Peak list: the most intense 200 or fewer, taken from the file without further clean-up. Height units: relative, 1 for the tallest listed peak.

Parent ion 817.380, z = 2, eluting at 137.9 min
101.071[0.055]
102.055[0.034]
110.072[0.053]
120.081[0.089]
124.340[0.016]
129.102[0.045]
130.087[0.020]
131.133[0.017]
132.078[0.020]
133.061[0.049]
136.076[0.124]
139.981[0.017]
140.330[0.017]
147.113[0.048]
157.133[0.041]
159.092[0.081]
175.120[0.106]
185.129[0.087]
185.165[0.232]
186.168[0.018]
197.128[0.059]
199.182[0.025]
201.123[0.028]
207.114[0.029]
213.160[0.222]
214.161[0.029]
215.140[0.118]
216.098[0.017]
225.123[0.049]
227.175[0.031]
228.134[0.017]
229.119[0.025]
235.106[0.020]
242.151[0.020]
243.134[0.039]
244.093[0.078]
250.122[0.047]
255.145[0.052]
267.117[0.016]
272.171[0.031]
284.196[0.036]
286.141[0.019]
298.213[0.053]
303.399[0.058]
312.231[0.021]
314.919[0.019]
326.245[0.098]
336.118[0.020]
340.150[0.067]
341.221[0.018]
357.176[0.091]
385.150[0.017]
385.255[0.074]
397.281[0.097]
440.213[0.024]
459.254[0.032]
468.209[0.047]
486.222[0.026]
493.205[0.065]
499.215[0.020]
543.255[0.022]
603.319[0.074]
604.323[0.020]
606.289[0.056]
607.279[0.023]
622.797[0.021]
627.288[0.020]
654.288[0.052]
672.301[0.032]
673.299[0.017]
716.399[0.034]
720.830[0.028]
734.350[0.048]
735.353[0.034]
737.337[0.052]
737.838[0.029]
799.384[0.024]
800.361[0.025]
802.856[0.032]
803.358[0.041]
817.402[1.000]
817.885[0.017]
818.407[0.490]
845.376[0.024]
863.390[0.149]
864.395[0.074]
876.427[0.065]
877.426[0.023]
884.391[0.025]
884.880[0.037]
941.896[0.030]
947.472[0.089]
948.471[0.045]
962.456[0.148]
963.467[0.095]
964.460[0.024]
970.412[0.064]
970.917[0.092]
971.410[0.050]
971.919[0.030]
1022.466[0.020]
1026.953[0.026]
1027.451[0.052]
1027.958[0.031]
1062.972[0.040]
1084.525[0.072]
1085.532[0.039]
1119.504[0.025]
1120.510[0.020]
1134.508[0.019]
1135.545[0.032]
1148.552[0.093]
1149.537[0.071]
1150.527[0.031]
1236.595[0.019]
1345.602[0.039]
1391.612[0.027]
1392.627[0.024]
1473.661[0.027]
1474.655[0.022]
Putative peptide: ELDQWVEQLNECK
Match confidence: 0.99
Molecular formula: C70H108N18O25S
Share of listed intensity explained: 25%
Backbone bonds with an ion: 9 of 12
Protein: Serine/threonine-protein phosphatase 2A catalytic subunit beta isoform (PPP2CB, P62714)
Position in protein: 9-21
Peak annotations: 101.071 = immonium Q, 102.055 = a1+, 129.102 = y1-H2O+, 130.087 = y1-NH3+, 147.113 = y1+, 159.092 = immonium W, 215.140 = a2+, 225.123 = b2-H2O+, 243.134 = b2+, 250.122 = y2+, 340.150 = b3-H2O+, 357.176 = internal-LDQ, 468.209 = b4-H2O+, 486.222 = b4+, 493.205 = y4+, 543.255 = internal-LDQW, 606.289 = y5+, 654.288 = b5-H2O+, 672.301 = b5+, 673.299 = b5+ M+1, 734.350 = y6+, 735.353 = y6+ M+1, 845.376 = y7-H2O+, 863.390 = y7+, 864.395 = y7+ M+1, 962.456 = y8+, 963.467 = y8+ M+1, 1148.552 = y9+, 1391.612 = y11+, 1392.627 = y11+ M+1

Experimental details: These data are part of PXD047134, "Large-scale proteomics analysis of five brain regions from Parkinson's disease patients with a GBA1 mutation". Taxon: Homo sapiens. Recorded for this sample: material: brain tissue; clinical group: idiopathic Parkinson's disease. Digestion of the proteins employed trypsin. These are HCD spectra acquired on Q Exactive HF.